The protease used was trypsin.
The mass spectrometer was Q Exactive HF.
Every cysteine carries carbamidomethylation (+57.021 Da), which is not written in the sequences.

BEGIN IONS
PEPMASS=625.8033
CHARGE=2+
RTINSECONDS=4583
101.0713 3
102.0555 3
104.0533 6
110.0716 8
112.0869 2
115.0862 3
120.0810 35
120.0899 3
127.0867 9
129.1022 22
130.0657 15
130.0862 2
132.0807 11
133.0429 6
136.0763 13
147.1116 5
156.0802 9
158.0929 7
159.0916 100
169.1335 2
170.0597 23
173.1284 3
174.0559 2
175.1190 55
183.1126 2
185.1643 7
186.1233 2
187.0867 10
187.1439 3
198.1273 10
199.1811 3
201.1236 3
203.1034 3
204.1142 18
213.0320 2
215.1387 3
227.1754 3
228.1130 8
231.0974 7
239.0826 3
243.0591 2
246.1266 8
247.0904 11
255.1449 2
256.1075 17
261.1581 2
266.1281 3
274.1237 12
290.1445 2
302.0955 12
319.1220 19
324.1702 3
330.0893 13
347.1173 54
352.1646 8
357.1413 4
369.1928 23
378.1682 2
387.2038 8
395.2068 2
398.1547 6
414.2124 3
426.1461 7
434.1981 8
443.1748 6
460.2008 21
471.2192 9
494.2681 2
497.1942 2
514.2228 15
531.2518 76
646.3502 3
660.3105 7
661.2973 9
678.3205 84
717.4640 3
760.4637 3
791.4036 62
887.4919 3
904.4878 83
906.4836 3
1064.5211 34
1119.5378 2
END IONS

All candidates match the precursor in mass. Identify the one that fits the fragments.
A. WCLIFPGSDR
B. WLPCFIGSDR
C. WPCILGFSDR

Option A: WCLIFPGSDR. Tally of matched b and y ions: 11 for A, 4 for B and 3 for C.

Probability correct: 99%
Assigned peaks:
- R-17 immonium, 112.0869
- F immonium, 120.0810
- C(cam) immonium, 133.0429
- y1-17, 158.0929
- W immonium, 159.0916
- y1, 175.1190
- internal LI-28, 199.1811
- internal LI, 227.1754
- internal CL-28, 246.1266
- internal IF, 261.1581
- y5(2+), 266.1281
- internal CL, 274.1237
- y2, 290.1445
- a2, 319.1220
- b2, 347.1173
- internal PGSD, 357.1413
- y7-18(2+), 387.2038
- y4, 434.1981
- b3, 460.2008
- y5-17, 514.2228
- y5, 531.2518
- y6-18, 660.3105
- y6-17, 661.2973
- y6, 678.3205
- y7, 791.4036
- y8, 904.4878
- y9, 1064.5211